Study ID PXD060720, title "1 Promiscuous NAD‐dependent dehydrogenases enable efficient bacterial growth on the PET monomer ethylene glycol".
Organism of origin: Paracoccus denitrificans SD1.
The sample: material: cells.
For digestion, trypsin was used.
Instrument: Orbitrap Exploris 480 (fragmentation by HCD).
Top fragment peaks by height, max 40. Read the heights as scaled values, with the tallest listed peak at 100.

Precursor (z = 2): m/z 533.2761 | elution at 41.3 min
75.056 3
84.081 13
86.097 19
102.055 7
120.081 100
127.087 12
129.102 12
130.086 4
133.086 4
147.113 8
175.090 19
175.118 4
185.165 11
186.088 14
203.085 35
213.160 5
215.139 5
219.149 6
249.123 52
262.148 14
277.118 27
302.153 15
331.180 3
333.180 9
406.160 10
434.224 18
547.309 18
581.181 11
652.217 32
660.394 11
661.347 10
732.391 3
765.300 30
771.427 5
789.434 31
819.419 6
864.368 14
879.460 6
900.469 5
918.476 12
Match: FEEILTADK
How sure: confident
Molecular formula: C48H76N10O17
Calculated mass: 1064.5390 Da
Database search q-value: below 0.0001
Source protein: L-aspartate--glyoxylate aminotransferase (bhcA, A1B8Z3)
Protein's organism: Paracoccus denitrificans
Residues the ladder does not order: A7-D8
Peaks accounted for:
84.081 imm. K-NH3
86.097 imm. L/I
102.055 imm. E
120.081 imm. F
129.102 y1-H2O
130.086 y1-NH3
147.113 y1
215.139 internal LT
249.123 a2
277.118 b2
333.180 y3
406.160 b3
434.224 y4
547.309 y5
660.394 y6
771.427 y7-H2O
789.434 y7
900.469 y8-H2O
918.476 y8